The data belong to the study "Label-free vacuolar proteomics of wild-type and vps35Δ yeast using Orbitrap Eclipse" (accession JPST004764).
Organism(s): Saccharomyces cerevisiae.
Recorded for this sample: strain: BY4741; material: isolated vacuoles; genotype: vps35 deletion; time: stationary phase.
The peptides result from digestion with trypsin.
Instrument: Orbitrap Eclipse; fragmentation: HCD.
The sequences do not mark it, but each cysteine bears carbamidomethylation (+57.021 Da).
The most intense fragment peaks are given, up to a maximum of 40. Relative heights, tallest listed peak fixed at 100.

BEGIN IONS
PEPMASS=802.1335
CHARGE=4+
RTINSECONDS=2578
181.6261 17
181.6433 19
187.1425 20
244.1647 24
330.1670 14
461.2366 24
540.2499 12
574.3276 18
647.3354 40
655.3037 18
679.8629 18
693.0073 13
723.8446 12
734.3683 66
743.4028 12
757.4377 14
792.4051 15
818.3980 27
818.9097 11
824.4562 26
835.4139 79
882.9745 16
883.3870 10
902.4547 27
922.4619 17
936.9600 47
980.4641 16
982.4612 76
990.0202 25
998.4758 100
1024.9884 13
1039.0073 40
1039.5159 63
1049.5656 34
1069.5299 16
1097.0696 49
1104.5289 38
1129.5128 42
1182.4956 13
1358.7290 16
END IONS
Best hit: AKDEVELHFPKPEDPACIMYTSGSTGTPK
Confidence: 90%
Competing matches: nothing close
Modifications: only the fixed ones
Share of listed intensity explained: 61%
Backbone bonds with an ion: 11 of 28
From protein: Long-chain-fatty-acid--CoA ligase 4 (FAA4, P47912)
Order not shown by the fragments: A1-H8, P10-D14, P15-A16, G23-T27, P28-K29
Labelled peaks:
244.1647,y2
647.3354,y7
734.3683,y8
835.4139,y9
998.4758,y10
1129.5128,y11
922.4619,b8
1069.5299,b9
818.3980,b14++
902.4547,b16++
982.4612,b17++
655.3037,b17+++
1039.0073,b18++
693.0073,b18+++
1104.5289,b19++
980.4641,y10-H2O
1039.5159,b18++ iso1